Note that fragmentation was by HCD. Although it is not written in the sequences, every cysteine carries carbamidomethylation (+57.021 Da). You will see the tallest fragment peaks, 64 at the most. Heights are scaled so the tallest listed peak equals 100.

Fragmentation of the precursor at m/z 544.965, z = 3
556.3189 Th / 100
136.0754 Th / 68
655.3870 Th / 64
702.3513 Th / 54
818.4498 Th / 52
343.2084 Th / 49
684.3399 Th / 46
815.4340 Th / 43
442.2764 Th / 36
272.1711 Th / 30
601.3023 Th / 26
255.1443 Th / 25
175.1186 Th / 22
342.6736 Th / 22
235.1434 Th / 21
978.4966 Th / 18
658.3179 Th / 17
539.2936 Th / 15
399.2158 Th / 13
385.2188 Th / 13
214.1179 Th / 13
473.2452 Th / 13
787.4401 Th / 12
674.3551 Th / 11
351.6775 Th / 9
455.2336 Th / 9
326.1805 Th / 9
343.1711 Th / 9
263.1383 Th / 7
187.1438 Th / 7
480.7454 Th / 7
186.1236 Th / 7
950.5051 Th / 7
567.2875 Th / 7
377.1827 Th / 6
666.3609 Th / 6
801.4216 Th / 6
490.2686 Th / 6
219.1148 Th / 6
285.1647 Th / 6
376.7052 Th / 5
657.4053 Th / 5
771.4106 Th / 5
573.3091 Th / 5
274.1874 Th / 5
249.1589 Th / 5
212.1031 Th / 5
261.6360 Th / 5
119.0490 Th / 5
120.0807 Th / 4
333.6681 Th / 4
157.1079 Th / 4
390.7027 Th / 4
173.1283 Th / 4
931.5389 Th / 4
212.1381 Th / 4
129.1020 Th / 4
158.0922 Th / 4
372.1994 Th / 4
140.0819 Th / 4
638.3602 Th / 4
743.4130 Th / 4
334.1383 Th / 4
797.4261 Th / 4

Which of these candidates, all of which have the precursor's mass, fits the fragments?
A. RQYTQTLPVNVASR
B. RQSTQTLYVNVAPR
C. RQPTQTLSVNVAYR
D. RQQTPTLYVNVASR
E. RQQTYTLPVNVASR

Answer: B
Totals of matched b and y ions: 2 for A, 16 for B, 2 for C, 2 for D and 2 for E.

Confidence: confident
Identified fragments:
- 175.12: y1
- 272.17: y2
- 343.21: y3
- 442.28: y4
- 556.32: y5
- 655.39: y6
- 818.45: y7
- 931.54: y8
- 285.16: b2
- 372.20: b3
- 473.25: b4
- 601.30: b5
- 702.35: b6
- 351.68: b6++
- 815.43: b7
- 978.50: b8
- 157.11: y1-H2O
- 158.09: y1-NH3
- 255.14: y2-NH3
- 326.18: y3-NH3
- 638.36: y6-NH3
- 801.42: y7-NH3
- 455.23: b4-H2O
- 684.34: b6-H2O
- 342.67: b6-H2O++
- 797.43: b7-H2O
- 399.22: b7-H2O++
- 480.75: b8-H2O++
- 573.31: a5
- 674.36: a6
- 787.44: a7
- 950.51: a8
- 186.12: VN-CO internal
- 214.12: VN internal
- 235.14: YV-CO internal
- 263.14: YV internal
- 377.18: YVN internal
- 490.27: LYVN internal
- 136.08: imm Y